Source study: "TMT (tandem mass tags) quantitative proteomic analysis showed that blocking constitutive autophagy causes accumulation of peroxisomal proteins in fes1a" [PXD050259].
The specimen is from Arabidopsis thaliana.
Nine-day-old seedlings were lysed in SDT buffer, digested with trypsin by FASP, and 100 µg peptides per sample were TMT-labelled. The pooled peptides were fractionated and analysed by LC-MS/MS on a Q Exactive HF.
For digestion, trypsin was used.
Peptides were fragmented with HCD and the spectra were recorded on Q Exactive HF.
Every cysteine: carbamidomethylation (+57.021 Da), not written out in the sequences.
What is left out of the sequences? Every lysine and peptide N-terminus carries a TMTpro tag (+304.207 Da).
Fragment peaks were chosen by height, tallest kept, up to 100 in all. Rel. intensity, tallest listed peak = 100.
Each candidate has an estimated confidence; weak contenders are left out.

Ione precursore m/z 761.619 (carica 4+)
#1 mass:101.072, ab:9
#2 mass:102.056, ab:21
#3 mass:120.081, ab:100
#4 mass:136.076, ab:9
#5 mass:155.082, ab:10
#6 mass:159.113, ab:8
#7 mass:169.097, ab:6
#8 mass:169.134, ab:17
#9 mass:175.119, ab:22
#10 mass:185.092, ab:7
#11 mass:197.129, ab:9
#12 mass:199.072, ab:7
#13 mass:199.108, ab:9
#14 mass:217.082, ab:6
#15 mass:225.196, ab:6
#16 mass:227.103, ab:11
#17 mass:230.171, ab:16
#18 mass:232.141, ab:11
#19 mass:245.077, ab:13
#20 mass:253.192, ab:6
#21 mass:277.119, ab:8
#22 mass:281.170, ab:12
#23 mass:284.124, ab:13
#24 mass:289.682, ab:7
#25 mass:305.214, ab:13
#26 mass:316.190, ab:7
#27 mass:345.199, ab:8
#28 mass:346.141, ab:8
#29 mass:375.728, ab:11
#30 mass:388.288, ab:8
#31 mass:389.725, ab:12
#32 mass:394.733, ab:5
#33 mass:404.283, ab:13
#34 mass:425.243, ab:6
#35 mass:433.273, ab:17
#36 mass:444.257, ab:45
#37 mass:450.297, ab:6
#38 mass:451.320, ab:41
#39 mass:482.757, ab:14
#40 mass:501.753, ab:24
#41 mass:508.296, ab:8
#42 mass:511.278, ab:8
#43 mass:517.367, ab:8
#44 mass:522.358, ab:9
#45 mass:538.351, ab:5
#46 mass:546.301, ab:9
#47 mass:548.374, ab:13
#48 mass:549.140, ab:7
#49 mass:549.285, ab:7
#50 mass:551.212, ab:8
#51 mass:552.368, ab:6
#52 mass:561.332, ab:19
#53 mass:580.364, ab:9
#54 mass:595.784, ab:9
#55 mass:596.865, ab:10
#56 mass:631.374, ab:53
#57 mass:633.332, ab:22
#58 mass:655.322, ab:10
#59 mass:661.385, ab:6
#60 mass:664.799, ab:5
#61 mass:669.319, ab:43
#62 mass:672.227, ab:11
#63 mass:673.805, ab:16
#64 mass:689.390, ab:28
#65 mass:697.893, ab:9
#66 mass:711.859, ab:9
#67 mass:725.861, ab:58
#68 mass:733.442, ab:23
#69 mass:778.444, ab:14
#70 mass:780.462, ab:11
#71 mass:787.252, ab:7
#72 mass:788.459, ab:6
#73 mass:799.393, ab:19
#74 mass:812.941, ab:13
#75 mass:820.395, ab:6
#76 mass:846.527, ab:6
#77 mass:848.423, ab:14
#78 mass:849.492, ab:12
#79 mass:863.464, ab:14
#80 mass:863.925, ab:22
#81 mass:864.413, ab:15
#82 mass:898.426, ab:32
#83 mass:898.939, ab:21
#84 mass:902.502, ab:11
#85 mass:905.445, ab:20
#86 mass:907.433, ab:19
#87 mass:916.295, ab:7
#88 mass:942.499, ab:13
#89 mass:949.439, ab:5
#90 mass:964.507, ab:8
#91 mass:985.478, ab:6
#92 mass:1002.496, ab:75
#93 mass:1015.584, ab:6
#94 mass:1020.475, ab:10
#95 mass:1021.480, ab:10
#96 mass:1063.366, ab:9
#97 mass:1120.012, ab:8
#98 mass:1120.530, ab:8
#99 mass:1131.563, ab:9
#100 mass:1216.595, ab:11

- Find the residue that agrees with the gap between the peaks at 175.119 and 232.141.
  The distance between the peaks is 57.022, which fits the residue mass of glycine (G), 57.021.

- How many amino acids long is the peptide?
  Its length is 25 residues.

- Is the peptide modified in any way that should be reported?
  Nope.

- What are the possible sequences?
  1. EDDRDAPSFLFESVEPGSQSSNIGR [high]

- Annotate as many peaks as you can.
  175.119,y_1
232.141,y_2
546.301,y_5
633.332,y_6
848.423,y_8
905.445,y_9
1002.496,y_10
501.753,y_10++
549.285,b_2
595.784,b_8++
669.319,b_9++
725.861,b_10++
799.393,b_11++
907.433,b_13++
1021.480,b_15++
985.478,y_10-NH3
898.426,b_13-H2O++
284.124,int DAP
101.072,imm(Q)
102.056,imm(E)
120.081,imm(F)
305.214,tag ion

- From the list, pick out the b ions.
  b2, b8, b9, b10, b11, b13 and b15.

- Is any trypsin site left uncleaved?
  1 in total, after R4.

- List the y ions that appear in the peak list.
  y1, y2, y5, y6, y8, y9 and y10.